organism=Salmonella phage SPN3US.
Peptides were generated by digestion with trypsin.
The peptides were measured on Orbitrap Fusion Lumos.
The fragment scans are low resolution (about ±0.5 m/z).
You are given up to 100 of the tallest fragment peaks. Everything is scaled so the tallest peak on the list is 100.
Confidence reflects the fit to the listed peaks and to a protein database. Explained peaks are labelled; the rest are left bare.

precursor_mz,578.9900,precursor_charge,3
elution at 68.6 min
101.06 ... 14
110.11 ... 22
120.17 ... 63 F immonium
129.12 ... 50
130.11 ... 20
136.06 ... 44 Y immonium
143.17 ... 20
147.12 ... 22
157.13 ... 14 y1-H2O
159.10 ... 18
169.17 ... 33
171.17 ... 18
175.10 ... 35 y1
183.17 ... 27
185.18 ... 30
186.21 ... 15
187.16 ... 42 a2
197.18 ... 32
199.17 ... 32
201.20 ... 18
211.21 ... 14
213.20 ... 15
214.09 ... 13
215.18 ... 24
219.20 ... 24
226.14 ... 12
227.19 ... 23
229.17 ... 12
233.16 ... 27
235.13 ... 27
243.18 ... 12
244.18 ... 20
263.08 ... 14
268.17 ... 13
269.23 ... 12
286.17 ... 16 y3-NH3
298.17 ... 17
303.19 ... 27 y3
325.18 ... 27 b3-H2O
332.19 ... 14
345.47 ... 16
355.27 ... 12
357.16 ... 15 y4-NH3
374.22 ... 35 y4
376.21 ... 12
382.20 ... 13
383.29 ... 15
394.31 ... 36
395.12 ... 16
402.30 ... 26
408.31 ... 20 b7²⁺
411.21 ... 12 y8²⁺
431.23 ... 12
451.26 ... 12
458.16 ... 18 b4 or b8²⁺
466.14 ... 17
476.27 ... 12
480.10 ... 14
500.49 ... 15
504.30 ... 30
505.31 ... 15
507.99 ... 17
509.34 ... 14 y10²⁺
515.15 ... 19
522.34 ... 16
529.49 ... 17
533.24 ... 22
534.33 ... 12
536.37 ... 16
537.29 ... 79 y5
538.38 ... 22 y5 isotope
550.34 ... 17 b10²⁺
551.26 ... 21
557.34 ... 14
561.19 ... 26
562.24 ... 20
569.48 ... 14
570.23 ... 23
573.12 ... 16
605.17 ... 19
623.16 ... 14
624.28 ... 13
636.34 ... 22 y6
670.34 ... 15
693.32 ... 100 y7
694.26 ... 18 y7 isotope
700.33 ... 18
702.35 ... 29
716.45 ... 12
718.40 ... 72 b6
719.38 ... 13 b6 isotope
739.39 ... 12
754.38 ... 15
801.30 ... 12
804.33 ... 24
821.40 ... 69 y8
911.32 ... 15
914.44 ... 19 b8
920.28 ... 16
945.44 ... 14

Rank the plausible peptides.
TLKDFIPVQGVYAAGR
Chance of being right: 0.99

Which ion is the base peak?
Peak m/z 693.32 -> y7: the last 7 residues (GVYAAGR), charge 1+.